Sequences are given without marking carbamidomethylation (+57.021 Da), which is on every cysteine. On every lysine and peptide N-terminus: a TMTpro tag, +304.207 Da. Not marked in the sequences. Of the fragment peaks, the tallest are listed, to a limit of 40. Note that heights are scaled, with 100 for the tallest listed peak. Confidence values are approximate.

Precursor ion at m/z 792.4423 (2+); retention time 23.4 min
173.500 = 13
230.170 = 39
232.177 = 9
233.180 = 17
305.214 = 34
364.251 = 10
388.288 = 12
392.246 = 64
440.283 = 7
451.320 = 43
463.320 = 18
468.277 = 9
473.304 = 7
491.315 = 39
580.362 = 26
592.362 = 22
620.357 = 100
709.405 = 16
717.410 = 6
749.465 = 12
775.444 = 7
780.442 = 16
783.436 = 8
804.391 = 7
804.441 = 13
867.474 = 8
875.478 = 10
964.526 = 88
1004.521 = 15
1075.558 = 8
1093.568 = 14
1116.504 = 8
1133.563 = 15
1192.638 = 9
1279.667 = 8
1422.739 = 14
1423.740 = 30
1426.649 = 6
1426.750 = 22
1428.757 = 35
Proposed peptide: SVEPSAEEK
Posterior probability: 0.99
Modifications: only the fixed ones; Calculated monoisotopic mass: 1582.8699 Da; Precursor mass error: +0.1 ppm; Explained intensity: 70%; Bonds covered: 8 of 8; Precursor neutral mass: 1582.870 Da; Stretches of unproven order: none
Peaks accounted for: 620.357 -> b3 | 964.526 -> y6 | 392.246 -> b1 | 451.320 -> y1 | 491.315 -> b2 | 305.214 -> cleaved tag | 580.362 -> y2 | 592.362 -> a3 | 463.320 -> a2 | 709.405 -> y3 | 780.442 -> y4 | 1133.563 -> b8 | 1004.521 -> b7 | 1093.568 -> y7 | 804.441 -> b5 | 875.478 -> b6 | 364.251 -> a1 | 1192.638 -> y8 | 783.436 -> p-H2O 2+ | 1075.558 -> y7-H2O | 867.474 -> y5 | 473.304 -> b2-H2O | 717.410 -> b4

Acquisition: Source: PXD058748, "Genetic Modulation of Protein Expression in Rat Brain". This one is from Rattus norvegicus. Sample details: material: whole brain. The proteins underwent trypsin digestion. Data were collected with HCD fragmentation on Orbitrap Fusion.